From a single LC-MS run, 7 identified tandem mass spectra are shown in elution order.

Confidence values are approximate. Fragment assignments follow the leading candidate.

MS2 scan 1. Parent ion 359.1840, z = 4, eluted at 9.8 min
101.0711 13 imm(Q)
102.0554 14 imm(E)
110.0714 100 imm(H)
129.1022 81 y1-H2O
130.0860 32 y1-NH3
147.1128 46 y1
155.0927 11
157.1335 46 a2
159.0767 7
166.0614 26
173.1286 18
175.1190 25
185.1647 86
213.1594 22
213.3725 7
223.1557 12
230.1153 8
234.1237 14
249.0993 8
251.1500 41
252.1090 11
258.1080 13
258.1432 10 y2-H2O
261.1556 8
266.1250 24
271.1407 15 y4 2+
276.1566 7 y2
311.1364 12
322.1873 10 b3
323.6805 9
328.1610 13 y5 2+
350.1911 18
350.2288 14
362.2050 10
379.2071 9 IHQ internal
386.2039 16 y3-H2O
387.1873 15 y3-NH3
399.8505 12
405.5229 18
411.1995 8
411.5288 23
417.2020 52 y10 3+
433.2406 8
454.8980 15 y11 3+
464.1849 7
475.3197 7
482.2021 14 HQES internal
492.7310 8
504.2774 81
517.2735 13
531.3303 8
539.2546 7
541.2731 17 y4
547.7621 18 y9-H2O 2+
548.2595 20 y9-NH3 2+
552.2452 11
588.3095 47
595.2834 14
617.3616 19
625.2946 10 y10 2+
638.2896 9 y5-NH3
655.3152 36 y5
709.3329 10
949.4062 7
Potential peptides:
1. AIHQESINHQEK - 0.99
Elemental formula: C60H96N20O21 | Error: +0.7 ppm
Likely also present: VLAATNK [z=2] - b2 at 213.1594 | y2 at 261.1556 | y3 at 362.2050 | y4 at 433.2406 | y5 at 504.2774 | y6 at 617.3616

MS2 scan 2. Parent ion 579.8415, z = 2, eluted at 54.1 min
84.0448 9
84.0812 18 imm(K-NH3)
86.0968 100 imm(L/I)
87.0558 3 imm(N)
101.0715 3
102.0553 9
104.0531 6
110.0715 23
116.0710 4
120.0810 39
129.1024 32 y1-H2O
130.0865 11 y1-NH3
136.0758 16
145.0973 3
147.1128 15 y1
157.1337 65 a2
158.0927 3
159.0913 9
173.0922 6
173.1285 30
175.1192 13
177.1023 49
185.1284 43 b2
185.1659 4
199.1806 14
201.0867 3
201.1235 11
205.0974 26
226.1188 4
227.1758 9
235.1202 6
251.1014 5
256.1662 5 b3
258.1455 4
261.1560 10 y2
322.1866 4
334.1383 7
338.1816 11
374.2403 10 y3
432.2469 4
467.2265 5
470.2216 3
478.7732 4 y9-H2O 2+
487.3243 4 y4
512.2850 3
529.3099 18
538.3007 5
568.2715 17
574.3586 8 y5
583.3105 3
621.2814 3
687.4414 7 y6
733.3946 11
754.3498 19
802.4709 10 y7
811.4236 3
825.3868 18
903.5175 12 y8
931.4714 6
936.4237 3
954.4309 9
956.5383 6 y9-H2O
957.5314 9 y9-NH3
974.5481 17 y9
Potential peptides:
1. ALATDLSILNK - 0.99
Elemental formula: C51H91N13O17 | Error: +2.5 ppm
Likely also present: GFEAWTEYR [z=2] - y1 at 175.1192 | b2 at 205.0974 | b3 at 334.1383 | y2 at 338.1816 | y3 at 467.2265 | y4 at 568.2715 | y5 at 754.3498 | y6 at 825.3868 | y7 at 954.4309

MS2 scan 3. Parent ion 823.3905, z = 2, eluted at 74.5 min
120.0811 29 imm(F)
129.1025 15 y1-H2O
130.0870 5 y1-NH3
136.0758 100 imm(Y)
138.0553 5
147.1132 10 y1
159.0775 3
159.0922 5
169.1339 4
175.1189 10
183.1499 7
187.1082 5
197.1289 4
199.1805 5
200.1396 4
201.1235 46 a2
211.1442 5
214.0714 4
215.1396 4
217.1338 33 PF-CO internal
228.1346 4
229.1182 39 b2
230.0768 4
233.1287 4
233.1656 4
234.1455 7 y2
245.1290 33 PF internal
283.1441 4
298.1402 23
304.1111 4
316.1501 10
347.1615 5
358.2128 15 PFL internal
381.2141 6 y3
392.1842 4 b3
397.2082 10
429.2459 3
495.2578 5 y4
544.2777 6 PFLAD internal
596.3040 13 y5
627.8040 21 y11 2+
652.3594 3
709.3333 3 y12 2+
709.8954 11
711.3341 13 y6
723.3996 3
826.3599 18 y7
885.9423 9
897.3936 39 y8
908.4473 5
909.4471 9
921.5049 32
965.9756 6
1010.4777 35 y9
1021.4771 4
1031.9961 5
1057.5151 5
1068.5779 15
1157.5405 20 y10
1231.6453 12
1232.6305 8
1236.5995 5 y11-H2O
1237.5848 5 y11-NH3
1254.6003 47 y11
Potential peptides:
1. DIYPFLADDTNFSK - 0.99
Elemental formula: C76H108N16O25 | Error: -0.4 ppm

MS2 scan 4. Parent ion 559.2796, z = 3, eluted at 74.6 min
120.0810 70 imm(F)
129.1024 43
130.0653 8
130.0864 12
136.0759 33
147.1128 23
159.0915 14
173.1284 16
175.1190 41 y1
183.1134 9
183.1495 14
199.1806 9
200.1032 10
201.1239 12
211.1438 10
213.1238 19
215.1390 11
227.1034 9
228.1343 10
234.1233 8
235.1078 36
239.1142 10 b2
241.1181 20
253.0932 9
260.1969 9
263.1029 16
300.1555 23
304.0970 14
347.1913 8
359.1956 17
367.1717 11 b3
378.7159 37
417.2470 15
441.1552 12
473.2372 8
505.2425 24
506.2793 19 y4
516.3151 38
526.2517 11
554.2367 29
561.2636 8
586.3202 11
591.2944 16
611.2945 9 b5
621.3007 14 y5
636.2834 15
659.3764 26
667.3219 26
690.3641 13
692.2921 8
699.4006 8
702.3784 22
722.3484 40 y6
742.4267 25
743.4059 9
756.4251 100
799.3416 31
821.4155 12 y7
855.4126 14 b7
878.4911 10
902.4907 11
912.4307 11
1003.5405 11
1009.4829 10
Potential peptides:
1. THQPFMLVTDMSLR - 0.99
Elemental formula: C73H118N20O21S2 | Error: -3.1 ppm | Protein: Catalase-peroxidase (katG, A0ABY0UX98)

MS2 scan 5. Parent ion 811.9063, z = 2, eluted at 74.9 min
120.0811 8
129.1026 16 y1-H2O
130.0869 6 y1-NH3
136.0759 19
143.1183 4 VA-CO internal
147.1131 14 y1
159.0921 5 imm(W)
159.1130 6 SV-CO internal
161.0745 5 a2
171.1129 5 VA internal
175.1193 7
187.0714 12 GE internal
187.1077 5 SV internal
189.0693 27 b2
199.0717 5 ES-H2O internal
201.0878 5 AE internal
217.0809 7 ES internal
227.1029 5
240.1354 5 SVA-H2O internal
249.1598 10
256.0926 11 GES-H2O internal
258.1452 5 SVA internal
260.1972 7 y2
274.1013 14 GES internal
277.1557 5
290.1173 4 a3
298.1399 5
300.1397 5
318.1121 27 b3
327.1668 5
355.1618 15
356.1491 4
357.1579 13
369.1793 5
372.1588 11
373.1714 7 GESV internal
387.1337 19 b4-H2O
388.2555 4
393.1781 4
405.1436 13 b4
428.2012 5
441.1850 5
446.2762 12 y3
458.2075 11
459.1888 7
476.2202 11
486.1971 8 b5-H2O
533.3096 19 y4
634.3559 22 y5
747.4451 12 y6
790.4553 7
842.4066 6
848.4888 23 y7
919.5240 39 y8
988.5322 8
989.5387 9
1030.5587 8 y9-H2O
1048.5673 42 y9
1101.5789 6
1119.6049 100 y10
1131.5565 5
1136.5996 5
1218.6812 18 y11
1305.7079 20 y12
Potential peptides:
1. MGESVAEATLTSWLK - 0.99
Elemental formula: C71H115N17O24S | Error: -2.5 ppm

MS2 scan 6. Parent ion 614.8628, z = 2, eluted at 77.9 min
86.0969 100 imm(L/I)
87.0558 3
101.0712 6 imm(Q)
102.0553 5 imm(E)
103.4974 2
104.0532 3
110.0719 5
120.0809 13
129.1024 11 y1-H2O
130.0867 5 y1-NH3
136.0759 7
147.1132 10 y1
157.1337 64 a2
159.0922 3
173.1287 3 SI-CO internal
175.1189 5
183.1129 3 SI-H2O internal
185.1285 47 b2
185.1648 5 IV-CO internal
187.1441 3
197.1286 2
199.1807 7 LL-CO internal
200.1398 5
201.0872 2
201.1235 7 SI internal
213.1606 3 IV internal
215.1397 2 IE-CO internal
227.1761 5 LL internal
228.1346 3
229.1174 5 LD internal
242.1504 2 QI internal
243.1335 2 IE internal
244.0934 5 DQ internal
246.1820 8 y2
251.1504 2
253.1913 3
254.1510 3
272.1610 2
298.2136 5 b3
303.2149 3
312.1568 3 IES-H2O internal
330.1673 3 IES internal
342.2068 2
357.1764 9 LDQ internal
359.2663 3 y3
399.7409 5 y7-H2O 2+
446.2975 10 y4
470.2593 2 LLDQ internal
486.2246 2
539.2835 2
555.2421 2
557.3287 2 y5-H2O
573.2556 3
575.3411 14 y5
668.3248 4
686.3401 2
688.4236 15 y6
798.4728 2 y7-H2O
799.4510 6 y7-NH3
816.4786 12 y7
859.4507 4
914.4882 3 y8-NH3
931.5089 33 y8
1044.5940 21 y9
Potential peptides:
1. ALLDQIESIVK - 0.99
Elemental formula: C55H97N13O18 | Error: +2.9 ppm

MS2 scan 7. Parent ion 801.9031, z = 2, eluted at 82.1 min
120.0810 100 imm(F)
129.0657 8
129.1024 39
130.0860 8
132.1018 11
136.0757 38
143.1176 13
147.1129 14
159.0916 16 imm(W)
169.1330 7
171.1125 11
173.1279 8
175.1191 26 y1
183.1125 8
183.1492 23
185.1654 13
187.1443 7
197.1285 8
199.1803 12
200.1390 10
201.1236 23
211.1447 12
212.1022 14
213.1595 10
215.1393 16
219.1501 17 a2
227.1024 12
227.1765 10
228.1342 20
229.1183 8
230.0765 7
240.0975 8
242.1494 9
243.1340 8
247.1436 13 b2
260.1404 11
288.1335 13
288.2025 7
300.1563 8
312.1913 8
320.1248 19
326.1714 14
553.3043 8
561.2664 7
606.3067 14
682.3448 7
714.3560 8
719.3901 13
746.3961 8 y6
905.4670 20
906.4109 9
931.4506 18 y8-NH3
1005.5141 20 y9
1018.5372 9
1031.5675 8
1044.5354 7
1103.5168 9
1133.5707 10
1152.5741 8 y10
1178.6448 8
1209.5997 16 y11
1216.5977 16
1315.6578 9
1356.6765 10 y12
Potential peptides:
1. VFFGFGTTWNLSAR - 0.90
Elemental formula: C77H107N19O19 | Error: -4.6 ppm | Protein: TonB-dependent receptor (CJ263_09455, A0A223V4V0)

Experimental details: Sample: Maribacter sp. MAR_2009_72. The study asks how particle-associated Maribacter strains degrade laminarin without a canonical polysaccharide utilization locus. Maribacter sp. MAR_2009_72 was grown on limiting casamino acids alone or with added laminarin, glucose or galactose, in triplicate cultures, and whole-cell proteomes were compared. The sample: strain: MAR_2009_72 (DSM 29384); material: cells; medium: HaHa_100V with 0.3 g/L casamino acids; treatment: galactose; dose: 2 g/L; time: harvest at OD600 0.25. Proteins were digested with trypsin. These are HCD spectra acquired on Q Exactive HF.